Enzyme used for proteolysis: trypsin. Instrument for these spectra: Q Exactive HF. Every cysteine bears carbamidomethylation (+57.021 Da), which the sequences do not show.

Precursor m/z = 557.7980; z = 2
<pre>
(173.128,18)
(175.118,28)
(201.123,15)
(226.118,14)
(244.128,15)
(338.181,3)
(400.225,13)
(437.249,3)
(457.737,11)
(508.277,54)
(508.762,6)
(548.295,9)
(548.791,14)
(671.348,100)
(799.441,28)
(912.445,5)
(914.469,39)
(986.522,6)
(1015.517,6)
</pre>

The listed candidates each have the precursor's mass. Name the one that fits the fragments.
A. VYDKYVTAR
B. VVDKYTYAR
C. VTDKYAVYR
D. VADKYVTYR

Answer: C
How many b and y ions does each candidate match? 2 for A, 2 for B, 10 for C and 3 for D.

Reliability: 99%
Interpreted peaks: 671.348: y5, 914.469: y7, 175.118: y1, 799.441: y6, 173.128: a2, 201.123: b2, 244.128: int DK, 548.791: parent-H2O++, 400.225: y6++, 457.737: y7++, 1015.517: y8, 338.181: y2, 437.249: y3